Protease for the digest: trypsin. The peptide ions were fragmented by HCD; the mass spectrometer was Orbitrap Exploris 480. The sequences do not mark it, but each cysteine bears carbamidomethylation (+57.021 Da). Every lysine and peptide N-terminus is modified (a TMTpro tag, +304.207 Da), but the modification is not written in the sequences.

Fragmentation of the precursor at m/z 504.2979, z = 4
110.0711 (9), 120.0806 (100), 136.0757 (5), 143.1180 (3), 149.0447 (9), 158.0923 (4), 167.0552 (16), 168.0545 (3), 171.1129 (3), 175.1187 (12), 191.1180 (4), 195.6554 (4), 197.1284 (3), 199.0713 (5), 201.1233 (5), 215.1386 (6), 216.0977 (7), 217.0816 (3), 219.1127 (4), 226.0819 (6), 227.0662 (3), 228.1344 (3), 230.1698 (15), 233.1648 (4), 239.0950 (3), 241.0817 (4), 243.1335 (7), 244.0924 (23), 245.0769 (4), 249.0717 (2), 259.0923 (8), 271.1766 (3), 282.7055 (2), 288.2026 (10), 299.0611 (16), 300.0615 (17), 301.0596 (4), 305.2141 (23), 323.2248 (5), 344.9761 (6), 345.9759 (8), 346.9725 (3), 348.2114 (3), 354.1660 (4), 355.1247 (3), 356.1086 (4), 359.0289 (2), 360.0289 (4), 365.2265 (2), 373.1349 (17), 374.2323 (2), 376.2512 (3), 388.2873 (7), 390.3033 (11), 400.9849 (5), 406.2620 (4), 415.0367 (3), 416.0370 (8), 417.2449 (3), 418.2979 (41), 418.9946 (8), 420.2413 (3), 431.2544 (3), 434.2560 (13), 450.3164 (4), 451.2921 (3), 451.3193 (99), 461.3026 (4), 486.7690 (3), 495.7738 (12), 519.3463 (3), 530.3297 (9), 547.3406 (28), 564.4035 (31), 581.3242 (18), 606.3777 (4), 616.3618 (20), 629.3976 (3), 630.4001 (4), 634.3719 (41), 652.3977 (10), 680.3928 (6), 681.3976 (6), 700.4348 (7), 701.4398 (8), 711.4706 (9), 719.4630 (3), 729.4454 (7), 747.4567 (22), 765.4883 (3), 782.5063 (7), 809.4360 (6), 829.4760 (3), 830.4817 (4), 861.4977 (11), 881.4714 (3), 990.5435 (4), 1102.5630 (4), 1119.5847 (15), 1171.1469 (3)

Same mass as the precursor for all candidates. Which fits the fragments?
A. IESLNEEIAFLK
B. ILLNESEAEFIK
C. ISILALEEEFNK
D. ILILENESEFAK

The peptide is IESLNEEIAFLK (A).

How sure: almost certain
Peak assignments: 120.0806 (Imm-F) | 451.3193 (y1) | 634.3719 (b3) | 418.2979 (b1) | 564.4035 (y2) | 547.3406 (b2) | 244.0924 (internal NE) | 305.2141 (cleaved tag) | 747.4567 (b4) | 616.3618 (b3-18) | 373.1349 (internal NEE) | 1119.5847 (b7) | 861.4977 (b5) | 390.3033 (a1) | 711.4706 (y3) | 259.0923 (internal EE) | 216.0977 (internal NE-28) | 729.4454 (b4-18) | 243.1335 (internal EI) | 782.5063 (y4) | 215.1386 (internal EI-28) | 226.0819 (internal NE-18) | 199.0713 (internal ES-18) | 201.1233 (internal SL) | 990.5435 (b6) | 606.3777 (a3) | 219.1127 (internal AF) | 241.0817 (internal EE-18) | 1102.5630 (b7-17) | 191.1180 (internal AF-28) | 519.3463 (a2) | 228.1344 (internal LN) | 719.4630 (a4) | 355.1247 (internal NEE-18) | 217.0816 (internal ES) | 765.4883 (y4-17) | 282.7055 (y2^2)
Likely interfering peptide: EFVEAVLELR, charge 3, m/z 503.63; its peaks: 175.1187 (y1) | 288.2026 (y2) | 417.2449 (y3) | 530.3297 (y4) | 581.3242 (b2) | 629.3976 (y5) | 680.3928 (b3) | 700.4348 (y6) | 809.4360 (b4) | 829.4760 (y7)